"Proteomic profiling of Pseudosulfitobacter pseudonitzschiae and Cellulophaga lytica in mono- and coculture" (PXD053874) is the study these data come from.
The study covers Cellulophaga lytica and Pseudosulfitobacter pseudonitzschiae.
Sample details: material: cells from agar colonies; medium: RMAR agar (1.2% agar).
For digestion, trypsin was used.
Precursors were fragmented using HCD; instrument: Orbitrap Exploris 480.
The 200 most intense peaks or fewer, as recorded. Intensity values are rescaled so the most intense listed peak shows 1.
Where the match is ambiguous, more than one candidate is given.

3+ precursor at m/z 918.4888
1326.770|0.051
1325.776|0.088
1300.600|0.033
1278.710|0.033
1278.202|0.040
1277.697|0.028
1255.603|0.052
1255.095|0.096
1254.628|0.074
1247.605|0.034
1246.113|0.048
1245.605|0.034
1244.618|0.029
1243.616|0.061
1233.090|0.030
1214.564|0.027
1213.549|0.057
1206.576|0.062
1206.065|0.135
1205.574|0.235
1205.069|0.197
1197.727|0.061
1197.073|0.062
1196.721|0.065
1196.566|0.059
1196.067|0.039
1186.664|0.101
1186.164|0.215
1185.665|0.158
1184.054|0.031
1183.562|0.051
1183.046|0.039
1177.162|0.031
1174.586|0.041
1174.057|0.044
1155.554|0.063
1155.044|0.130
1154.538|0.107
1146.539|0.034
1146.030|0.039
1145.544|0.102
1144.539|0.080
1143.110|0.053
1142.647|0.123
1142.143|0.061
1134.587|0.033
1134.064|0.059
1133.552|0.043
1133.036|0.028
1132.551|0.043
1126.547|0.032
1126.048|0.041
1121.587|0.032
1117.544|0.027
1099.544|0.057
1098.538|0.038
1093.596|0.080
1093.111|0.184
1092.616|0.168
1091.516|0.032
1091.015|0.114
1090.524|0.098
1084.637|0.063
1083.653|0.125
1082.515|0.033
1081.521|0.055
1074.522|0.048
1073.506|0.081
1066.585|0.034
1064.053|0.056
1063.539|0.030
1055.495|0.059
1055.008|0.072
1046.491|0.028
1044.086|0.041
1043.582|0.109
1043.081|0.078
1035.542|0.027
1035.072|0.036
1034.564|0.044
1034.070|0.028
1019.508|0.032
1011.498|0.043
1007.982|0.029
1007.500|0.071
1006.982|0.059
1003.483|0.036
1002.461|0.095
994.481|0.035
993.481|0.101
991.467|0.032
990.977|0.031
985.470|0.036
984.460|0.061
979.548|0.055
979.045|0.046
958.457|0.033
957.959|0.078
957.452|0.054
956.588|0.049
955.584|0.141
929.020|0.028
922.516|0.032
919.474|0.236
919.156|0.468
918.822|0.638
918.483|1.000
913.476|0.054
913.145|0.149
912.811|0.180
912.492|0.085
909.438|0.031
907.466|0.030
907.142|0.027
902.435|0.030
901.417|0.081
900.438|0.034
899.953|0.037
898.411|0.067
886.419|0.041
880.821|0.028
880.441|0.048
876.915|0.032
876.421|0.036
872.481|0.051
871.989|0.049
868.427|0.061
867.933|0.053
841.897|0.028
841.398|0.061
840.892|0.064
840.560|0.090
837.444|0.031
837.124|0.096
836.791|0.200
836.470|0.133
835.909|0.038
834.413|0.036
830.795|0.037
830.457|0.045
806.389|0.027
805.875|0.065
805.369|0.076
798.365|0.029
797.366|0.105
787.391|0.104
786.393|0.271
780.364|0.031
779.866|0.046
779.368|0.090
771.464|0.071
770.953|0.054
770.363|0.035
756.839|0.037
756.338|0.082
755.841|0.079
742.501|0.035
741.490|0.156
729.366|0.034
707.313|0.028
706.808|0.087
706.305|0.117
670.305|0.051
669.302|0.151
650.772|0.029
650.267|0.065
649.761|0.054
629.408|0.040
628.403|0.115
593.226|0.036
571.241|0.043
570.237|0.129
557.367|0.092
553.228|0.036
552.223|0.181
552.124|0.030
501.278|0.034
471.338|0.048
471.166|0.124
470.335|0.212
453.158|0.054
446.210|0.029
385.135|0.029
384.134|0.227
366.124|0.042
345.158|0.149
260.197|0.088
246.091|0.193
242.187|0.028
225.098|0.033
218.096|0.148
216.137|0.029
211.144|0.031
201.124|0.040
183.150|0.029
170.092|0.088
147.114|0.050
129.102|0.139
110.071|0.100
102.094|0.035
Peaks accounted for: 147.114 y1 +K, 260.197 y2 +I, 470.335 y4 +PI, 557.367 y5 +S, 628.403 y6 +A, 741.490 y7 +L, 840.560 y8 +V, 955.584 y9 +D, 1083.653 y10 +Q, 1196.721 y11 +L, 1325.776 y12 +E, 770.953 y14^2 +SK, 871.989 y16^2 +SD, 979.045 y18^2 +TI, 1043.081 y19^2 +Q, 1092.616 y20^2 +V, 1142.143 y21^2 +V, 1185.665 y22^2 +S, 836.470 y23^3 +H, 384.134 b3 +DMH, 471.166 b4 +S, 570.237 b5 +V, 669.302 b6 +V, 797.366 b7 +Q, 898.411 b8 +T, 1011.498 b9 +I, 1098.538 b10 +S, 1213.549 b11 +D, 1300.600 b12 +S, 779.368 b14^2 +KE, 835.909 b15^2 +L, 899.953 b16^2 +Q, 957.452 b17^2 +D, 1006.982 b18^2 +V, 1063.539 b19^2 +L, 129.102 y1-18, 242.187 y2-18, 1034.070 y19-18^2, 1034.564 y19-17^2, 1177.162 y22-17^2, 366.124 b3-18, 453.158 b4-18, 552.223 b5-18, 993.481 b9-18, 1081.521 b10-17, 770.363 b14-18^2, 1055.008 b19-17^2, 1090.524 b20-17^2, 912.492 p-18^3, 912.811 p-17^3, 918.483 p^3, 183.150 PI-28 internal, 201.124 IS internal, 211.144 PI internal, 216.137 SK internal, 225.098 HS internal, 110.071 Imm-H, 385.135 b3 isotope, 471.338 y4 isotope, 553.228 b5-18 isotope, 571.241 b5 isotope, 629.408 y6 isotope, 670.305 b6 isotope, 779.866 b14^2 isotope, 780.364 b14^2 2nd isotope, 798.365 b7 isotope, 913.145 p-17^3 isotope, 913.476 p-17^3 2nd isotope, 918.822 p^3 isotope, 919.156 p^3 2nd isotope, 956.588 y9 isotope, 957.959 b17^2 isotope, 958.457 b17^2 2nd isotope, 979.548 y18^2 isotope, 994.481 b9-18 isotope, 1035.072 y19-17^2 isotope, 1043.582 y19^2 isotope, 1044.086 y19^2 2nd isotope, 1082.515 b10-17 isotope, 1093.111 y20^2 isotope, 1142.647 y21^2 isotope, 1186.164 y22^2 isotope, 1186.664 y22^2 2nd isotope, 1197.727 y11 isotope, 1326.770 y12 isotope
Best hit: DMHSVVQTISDSKELQDVLASPIIK
Est. probability: 99%
Modifications: none
Elemental formula: C119H201N31O41S
Theoretical neutral mass: 2752.4317 Da
Precursor error: +4.7 ppm
Share of listed intensity explained: 55%
Bonds covered: 22 of 24
Organism: Cellulophaga lytica
Measured neutral mass: 2752.445 Da
Order taken from the database: D1-M2, P22-I23